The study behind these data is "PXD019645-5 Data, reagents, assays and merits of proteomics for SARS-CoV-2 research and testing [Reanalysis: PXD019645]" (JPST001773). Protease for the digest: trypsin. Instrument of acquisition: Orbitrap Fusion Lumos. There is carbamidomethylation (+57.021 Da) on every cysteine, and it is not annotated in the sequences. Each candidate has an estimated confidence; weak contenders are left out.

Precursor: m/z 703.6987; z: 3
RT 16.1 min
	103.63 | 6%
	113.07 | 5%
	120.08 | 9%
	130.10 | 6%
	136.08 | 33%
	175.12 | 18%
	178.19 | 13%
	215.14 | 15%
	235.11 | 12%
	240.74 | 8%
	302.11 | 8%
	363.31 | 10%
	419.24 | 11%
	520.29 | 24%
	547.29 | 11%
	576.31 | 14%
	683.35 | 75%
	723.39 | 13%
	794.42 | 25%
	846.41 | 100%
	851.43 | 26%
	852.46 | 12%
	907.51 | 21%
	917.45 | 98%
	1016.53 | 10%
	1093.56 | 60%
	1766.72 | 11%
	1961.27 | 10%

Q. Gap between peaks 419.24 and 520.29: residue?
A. Here the gap is 101.05, a match for threonine (T) with its residue mass of 101.05.

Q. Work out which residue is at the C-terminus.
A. R (arginine).

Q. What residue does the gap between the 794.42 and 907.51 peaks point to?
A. The gap is 113.09, which matches leucine or isoleucine (L/I), residue mass 113.08.

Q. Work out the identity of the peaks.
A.
175.12	y1
419.24	y3
520.29	y4
683.35	y5
846.41	y6
917.45	y7
1016.53	y8
576.31	b5
723.39	b6
794.42	b7
907.51	b8
1093.56	b10
547.29	b10(2+)
215.14	a2
120.08	imm F
136.08	imm Y

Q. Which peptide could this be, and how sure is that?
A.
  LEPHVFALADVAYYTMLR | 99%

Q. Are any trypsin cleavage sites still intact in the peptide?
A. None.

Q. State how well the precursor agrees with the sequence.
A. The calculated m/z equals 703.6994; accordingly, the error equals -1.0 ppm.

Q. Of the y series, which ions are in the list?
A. y1, y3, y4, y5, y6, y7 and y8.